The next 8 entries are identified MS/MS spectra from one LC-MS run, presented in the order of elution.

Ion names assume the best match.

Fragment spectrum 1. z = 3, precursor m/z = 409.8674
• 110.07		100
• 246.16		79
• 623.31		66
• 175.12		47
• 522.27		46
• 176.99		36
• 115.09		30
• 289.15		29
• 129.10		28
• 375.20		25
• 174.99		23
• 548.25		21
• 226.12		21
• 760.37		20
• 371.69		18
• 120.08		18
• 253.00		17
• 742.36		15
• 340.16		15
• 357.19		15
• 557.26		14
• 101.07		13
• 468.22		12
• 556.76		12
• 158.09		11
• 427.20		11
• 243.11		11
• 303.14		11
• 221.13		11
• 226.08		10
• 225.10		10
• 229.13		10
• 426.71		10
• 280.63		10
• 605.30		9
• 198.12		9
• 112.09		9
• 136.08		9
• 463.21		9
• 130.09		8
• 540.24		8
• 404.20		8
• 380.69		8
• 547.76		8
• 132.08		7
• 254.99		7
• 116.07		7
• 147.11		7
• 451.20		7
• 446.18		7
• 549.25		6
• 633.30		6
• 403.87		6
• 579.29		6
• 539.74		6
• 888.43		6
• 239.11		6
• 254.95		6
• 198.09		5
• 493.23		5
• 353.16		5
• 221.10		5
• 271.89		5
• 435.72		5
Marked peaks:
- 110.07: imm. H
- 246.16: y2
- 623.31: y5
- 175.12: y1
- 522.27: y4
- 375.20: y3
- 226.12: b2
- 760.37: y6
- 371.69: y6-H2O^2
- 120.08: imm. F
- 742.36: y6-H2O
- 340.16: b3
- 357.19: y3-H2O
- 557.26: y9-NH3^2
- 101.07: imm. Q
- 468.22: b4
- 556.76: y9-H2O^2
- 158.09: y1-NH3
- 427.20: b7^2
- 243.11: internal QN
- 303.14: b5^2
- 229.13: y2-NH3
- 605.30: y5-H2O
- 198.12: a2
- 112.09: imm. R-NH3
- 404.20: prec-H2O^3+i
- 380.69: y6^2
- 451.20: b4-NH3
- 403.87: prec-H2O^3
- 888.43: y7
- 239.11: internal HT
- 221.10: internal HT-H2O
- 435.72: y7-H2O^2
Putative IDs:
- PQNQHTFEAR (99%)
PTMs: none
Intensity explained: 65%
Protein's organism: Homo sapiens

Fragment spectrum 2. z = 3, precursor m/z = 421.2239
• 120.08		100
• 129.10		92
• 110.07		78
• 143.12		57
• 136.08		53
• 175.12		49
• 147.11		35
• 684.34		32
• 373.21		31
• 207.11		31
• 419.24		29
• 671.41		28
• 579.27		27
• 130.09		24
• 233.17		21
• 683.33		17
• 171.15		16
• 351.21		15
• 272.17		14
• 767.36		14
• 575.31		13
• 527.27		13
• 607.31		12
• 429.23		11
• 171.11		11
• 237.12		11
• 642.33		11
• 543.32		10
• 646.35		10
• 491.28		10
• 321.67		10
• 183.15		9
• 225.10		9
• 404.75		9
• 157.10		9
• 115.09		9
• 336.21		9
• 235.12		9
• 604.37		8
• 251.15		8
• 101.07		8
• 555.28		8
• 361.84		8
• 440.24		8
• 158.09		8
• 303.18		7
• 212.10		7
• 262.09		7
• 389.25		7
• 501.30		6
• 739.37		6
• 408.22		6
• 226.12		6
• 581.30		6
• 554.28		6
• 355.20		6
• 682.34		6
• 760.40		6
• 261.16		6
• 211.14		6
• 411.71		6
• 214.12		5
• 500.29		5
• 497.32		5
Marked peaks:
- 120.08: imm. F
- 129.10: y1-H2O
- 147.11: y1
- 130.09: y1-NH3
- 233.17: a2
- 575.31: y5
- 429.23: y8^2
- 646.35: y6
- 389.25: y3
- 760.40: y7
- 261.16: b2
Putative IDs:
- LFSGPNAAN[Deamidated]NKK (85%)
- LFSGPNAANN[Deamidated]KK (5%)
The doubt is over which residue is modified.
PTMs: deamidation on N9
Intensity explained: 29%
Protein's organism: Homo sapiens

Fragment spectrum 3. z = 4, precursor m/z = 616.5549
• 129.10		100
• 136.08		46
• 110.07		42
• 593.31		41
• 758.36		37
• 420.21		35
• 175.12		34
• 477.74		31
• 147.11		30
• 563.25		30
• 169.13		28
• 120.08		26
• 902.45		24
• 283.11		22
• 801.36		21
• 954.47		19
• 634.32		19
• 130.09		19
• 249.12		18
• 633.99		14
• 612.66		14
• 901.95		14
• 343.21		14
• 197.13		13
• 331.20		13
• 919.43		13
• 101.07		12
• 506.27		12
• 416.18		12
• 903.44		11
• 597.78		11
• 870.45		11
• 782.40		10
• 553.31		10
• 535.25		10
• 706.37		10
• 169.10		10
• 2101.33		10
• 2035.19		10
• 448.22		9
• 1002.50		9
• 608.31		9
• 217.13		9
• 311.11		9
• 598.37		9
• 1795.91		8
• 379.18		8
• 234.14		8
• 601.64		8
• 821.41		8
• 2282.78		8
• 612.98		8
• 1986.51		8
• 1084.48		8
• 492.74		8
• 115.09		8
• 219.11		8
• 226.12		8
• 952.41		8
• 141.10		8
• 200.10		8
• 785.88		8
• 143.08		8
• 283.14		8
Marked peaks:
- 129.10: y1-H2O
- 110.07: imm. H
- 758.36: b15-H2O^2
- 147.11: y1
- 563.25: b5
- 120.08: imm. F
- 902.45: y17^2+i
- 801.36: y7
- 634.32: y18^3+i
- 130.09: y1-NH3
- 633.99: y18^3
- 901.95: y17^2
- 101.07: imm. Q
- 416.18: b4
- 597.78: y10^2
- 782.40: y14^2
- 535.25: a5
- 379.18: b7^2
- 601.64: y17^3
- 283.14: b3-H2O
Putative IDs:
- GDKDFPPAAAQVAHQKPHASM[Oxidation]DK via the M+1 peak (90%)
PTMs: oxidation on M21
Intensity explained: 43%
Protein's organism: Homo sapiens

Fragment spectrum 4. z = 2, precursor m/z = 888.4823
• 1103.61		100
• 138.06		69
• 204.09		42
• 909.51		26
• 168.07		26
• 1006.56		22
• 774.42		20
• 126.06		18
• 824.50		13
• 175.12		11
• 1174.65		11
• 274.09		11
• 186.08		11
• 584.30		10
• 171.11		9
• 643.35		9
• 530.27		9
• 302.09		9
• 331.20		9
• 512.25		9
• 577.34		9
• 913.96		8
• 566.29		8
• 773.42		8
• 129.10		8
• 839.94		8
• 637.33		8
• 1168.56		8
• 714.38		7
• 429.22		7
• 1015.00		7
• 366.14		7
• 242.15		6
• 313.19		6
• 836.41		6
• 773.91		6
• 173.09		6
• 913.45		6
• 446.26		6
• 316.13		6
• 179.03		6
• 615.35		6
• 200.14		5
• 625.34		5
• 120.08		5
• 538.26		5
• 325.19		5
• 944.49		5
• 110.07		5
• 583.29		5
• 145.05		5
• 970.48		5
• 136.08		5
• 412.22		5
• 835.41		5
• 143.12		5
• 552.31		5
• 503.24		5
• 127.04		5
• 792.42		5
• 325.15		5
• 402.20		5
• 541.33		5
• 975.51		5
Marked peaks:
- 1103.61: y11
- 909.51: y9
- 1006.56: y10
- 1174.65: y12
- 584.30: b7-H2O
- 171.11: b2
- 331.20: y3
- 129.10: y1-H2O
- 242.15: b3
- 313.19: y3-H2O
- 325.19: b4-H2O
- 412.22: b5-H2O
- 143.12: a2
- 552.31: y11^2
- 541.33: y5
Putative IDs:
- AVATSTAAPPPPSSPLPSK (90%)
PTMs: none
Intensity explained: 33%
Protein's organism: Homo sapiens

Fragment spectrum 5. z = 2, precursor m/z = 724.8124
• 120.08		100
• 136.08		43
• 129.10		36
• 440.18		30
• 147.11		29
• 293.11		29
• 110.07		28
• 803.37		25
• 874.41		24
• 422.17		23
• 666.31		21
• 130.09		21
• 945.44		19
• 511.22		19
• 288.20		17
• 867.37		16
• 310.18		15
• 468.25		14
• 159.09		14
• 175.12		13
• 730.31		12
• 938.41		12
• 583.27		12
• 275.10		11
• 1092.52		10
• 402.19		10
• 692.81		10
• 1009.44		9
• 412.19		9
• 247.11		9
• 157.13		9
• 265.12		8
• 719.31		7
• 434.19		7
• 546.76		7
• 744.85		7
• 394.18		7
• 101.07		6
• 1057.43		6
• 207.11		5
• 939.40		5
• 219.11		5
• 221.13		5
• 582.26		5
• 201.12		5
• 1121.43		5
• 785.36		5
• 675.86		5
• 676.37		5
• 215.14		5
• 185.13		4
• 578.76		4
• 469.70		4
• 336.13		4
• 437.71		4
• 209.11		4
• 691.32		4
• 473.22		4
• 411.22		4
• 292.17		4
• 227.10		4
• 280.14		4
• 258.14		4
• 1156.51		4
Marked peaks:
- 120.08: imm. F
- 136.08: imm. Y
- 129.10: y1-H2O
- 440.18: b3
- 147.11: y1
- 293.11: b2
- 110.07: imm. H
- 803.37: y7-CH4SO
- 874.41: y8-CH4SO
- 422.17: b3-H2O
- 666.31: y6-CH4SO
- 130.09: y1-NH3
- 945.44: y9-CH4SO
- 511.22: b4
- 867.37: y7
- 310.18: y2
- 468.25: y4
- 730.31: y6
- 938.41: y8
- 583.27: y5
- 275.10: b2-H2O
- 1092.52: y10-CH4SO
- 402.19: y7-CH4SO^2
- 692.81: prec-CH4SO^2
- 1009.44: y9
- 412.19: a3
- 265.12: a2
- 719.31: b6
- 434.19: y7^2
- 546.76: y10-CH4SO^2
- 219.11: internal FA
- 582.26: b5
- 1121.43: b10-H2O
- 578.76: y10^2
- 469.70: y8^2
- 437.71: y8-CH4SO^2
- 209.11: internal AH
- 691.32: a6
- 411.22: y3
- 292.17: y2-H2O
- 280.14: internal AAH
- 1156.51: y10
Putative IDs:
- [Formyl]-YTFAAHM[Oxidation]DGTYK (90%)
PTMs: formylation on the N-terminus and oxidation on M7
Intensity explained: 82%
Protein's organism: Homo sapiens

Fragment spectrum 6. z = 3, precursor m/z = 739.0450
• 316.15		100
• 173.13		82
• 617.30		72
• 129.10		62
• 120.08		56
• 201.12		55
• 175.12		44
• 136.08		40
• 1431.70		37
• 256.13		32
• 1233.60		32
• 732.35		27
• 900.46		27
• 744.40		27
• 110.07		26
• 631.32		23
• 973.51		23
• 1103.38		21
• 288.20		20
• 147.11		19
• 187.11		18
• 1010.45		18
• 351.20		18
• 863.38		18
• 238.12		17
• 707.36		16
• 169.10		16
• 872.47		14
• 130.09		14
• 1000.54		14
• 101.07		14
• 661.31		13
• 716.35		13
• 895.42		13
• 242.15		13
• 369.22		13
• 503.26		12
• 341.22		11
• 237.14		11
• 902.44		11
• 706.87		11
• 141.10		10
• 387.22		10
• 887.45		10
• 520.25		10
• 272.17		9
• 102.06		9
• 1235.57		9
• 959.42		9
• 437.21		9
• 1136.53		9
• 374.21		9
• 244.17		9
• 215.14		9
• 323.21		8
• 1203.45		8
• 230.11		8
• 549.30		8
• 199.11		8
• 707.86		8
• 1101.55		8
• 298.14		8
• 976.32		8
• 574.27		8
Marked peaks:
- 316.15: b3
- 173.13: a2
- 617.30: y10^2
- 201.12: b2
- 175.12: y1
- 1431.70: y12
- 256.13: internal PAS
- 1233.60: y10
- 900.46: y16^2
- 110.07: imm. H
- 288.20: y2
- 238.12: internal PAS-H2O
- 169.10: internal PA
- 101.07: imm. Q
- 716.35: y12^2
- 369.22: internal PASL
- 902.44: y7
- 141.10: internal PA-CO
- 520.25: y8^2
- 102.06: imm. E
- 199.11: internal PT
- 298.14: b3-H2O
Putative IDs:
- TVDVPASLPTPPHNNQEELR via the M+1 peak (99%)
PTMs: none
Intensity explained: 49%
Protein's organism: Homo sapiens

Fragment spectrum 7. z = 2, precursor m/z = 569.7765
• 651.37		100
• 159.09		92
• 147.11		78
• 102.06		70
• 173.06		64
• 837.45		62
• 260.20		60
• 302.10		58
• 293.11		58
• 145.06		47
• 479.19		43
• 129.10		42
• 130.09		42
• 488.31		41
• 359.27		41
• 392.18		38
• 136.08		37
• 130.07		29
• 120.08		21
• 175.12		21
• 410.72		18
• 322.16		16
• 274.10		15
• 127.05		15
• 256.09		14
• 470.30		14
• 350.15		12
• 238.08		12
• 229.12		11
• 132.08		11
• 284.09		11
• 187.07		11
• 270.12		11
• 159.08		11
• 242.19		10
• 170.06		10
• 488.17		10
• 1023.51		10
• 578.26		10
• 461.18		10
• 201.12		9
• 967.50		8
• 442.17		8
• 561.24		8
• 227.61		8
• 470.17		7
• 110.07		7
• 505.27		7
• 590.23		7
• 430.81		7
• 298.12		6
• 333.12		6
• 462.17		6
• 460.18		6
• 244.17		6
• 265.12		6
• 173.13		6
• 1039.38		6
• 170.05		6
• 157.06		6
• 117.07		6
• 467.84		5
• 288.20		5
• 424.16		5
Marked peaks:
- 651.37: y5
- 159.09: imm. W
- 147.11: y1
- 102.06: imm. E
- 173.06: b2
- 837.45: y6
- 260.20: y2
- 302.10: b3
- 293.11: internal YE
- 145.06: a2
- 479.19: internal EWY
- 129.10: y1-H2O
- 130.09: y1-NH3
- 488.31: y4
- 359.27: y3
- 392.18: internal YEV
- 136.08: imm. Y
- 410.72: y6-NH3^2
- 322.16: internal WY-CO
- 274.10: a3
- 470.30: y4-H2O
- 350.15: internal WY
- 229.12: internal EV
- 284.09: b3-H2O
- 187.07: internal GE
- 159.08: internal GE-CO
- 242.19: y2-H2O
- 488.17: b4
- 1023.51: y8
- 578.26: internal WYEV
- 461.18: internal EWY-H2O
- 201.12: internal EV-CO
- 460.18: a4
- 265.12: internal YE-CO
Putative IDs:
- N[Deamidated]GEWYEVLK (99%)
PTMs: deamidation on N1
Intensity explained: 81%
Protein's organism: Homo sapiens

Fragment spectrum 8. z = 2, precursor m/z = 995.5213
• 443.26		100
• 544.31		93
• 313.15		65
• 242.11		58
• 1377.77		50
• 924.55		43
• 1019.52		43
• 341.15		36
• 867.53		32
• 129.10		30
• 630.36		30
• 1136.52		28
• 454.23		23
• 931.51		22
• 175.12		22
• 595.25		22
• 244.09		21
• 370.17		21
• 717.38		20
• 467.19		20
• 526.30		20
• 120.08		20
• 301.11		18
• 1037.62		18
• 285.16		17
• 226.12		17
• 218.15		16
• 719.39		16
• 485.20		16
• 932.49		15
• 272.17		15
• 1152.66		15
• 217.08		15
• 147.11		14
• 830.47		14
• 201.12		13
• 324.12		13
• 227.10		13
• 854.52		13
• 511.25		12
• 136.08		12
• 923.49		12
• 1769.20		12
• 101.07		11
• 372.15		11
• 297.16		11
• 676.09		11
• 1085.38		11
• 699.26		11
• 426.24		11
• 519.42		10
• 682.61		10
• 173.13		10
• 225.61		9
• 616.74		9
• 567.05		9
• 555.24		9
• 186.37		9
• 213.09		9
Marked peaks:
- 443.26: y4
- 544.31: y5
- 313.15: b3
- 242.11: b2
- 1377.77: y14
- 924.55: y9
- 341.15: internal DQP
- 867.53: y8
- 129.10: y1-H2O
- 454.23: internal PGADL
- 595.25: b6-H2O
- 244.09: internal DQ
- 370.17: b4
- 467.19: b5-H2O
- 526.30: y5-H2O
- 301.11: internal GDQ
- 285.16: a3
- 226.12: internal QP
- 218.15: y2
- 485.20: b5
- 1152.66: y11
- 147.11: y1
- 201.12: y2-NH3
- 511.25: internal PGADLG
- 101.07: imm. Q
- 372.15: internal AGDQ
- 297.16: internal PQA
- 426.24: y4-NH3
Putative IDs:
- [Formyl]-VNAGDQPGADLGPLITPQAK (85%)
PTMs: formylation on the N-terminus
Intensity explained: 63%
Protein's organism: Homo sapiens

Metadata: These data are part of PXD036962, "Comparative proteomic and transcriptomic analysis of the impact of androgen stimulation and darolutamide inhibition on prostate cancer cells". The sample comes from Homo sapiens. VCaP cells lysed in 5% SDS, trypsin digestion (S-trap), high-pH reverse phase fractionation into 6 fractions, 2 h nanoLC-MS/MS on Q Exactive Plus, label-free quantification with MaxQuant. Sample conditions: strain: VCaP; material: prostate cancer cell line. The proteins were cleaved with trypsin. Recorded with HCD fragmentation (instrument: Q Exactive Plus).